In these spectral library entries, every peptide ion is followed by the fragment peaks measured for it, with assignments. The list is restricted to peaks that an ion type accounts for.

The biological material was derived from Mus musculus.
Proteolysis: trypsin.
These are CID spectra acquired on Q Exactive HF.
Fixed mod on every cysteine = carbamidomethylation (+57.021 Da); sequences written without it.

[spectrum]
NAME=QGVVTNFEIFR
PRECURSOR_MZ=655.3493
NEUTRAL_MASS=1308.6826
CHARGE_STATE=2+
Product m/z,intensity,annotation
268.130,70,b3-NH3
285.155,111,b3
367.200,102,b4-NH3
435.273,119,y3
564.318,203,y4
711.383,373,y5
808.401,72,y6-NH3
825.423,554,y6
926.473,999,y7
1025.545,533,y8
1124.612,128,y9
1181.635,111,y10
Probability: 99%

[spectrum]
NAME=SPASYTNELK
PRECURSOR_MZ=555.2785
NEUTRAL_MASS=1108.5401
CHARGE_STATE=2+
Product m/z,intensity,annotation
502.764,230,y9-H2O(2+)
503.257,144,y9-NH3(2+)
604.327,549,y5
607.284,103,b6
749.378,107,y6-H2O
767.392,440,y6
833.330,116,b8-NH3
854.425,988,y7
925.463,999,y8
935.452,199,a9
963.451,148,b9
1022.511,593,y9
Probability: 99%